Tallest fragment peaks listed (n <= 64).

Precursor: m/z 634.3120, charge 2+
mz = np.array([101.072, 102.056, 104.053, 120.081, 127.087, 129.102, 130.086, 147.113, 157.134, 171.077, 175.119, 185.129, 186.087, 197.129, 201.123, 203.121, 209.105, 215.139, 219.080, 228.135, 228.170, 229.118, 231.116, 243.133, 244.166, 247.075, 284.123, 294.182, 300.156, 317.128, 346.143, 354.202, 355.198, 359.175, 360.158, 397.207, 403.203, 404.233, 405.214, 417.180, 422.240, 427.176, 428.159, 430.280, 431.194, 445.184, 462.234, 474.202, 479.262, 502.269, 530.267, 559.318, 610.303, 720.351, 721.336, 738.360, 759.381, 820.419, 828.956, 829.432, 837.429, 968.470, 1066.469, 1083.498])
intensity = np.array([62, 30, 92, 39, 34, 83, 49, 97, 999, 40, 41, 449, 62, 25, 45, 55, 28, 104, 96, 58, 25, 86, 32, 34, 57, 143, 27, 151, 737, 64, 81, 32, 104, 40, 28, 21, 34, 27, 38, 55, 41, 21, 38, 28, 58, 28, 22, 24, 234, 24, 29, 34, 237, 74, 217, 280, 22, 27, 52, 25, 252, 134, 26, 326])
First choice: ALDMVQMGQFK [99%]
Modifications: none | Molecular formula: C55H90N14O16S2 | Precursor mass error: -0.5 ppm | Intensity explained: 85% | Bonds covered: 9 of 10 | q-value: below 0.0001 | Protein: Spermidine/putrescine import ATP-binding protein PotA (potA, A1B401) | Position in protein: 125-135 | Precursor neutral mass: 1266.609 Da
Peaks accounted for:
y1 147.113
y2 294.182
y3 422.240
y4 479.262
y5 610.303
y6 738.360
y7 837.429
y8 968.470
y9 1083.498
b2 185.129
b3 300.156
b4 431.194
b5 530.267
y1-H2O 129.102
y1-NH3 130.086
y3-H2O 404.233
y3-NH3 405.214
y4-NH3 462.234
y6-NH3 721.336
y9-NH3 1066.469
a2 157.134
a4 403.203
a5 502.269
int GQ 186.087
int LD-CO 201.123
int MV-CO 203.121
int DM-CO 219.080
int VQ 228.135
int LD 229.118
int MV 231.116
int DM 247.075
int QMG 317.128
int DMV 346.143
int MVQ 359.175
int LDM 360.158
int QMGQ 445.184
int DMVQ 474.202
imm Q 101.072
imm M 104.053
imm F 120.081

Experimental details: The biological source of the sample is Paracoccus denitrificans PD1222. Sample conditions: strain: PD1222; material: cells; time: mid-exponential phase; extract: SDS lysate, tryptic peptides (SP3). Proteolytic enzyme: trypsin. The spectra were recorded on Q Exactive.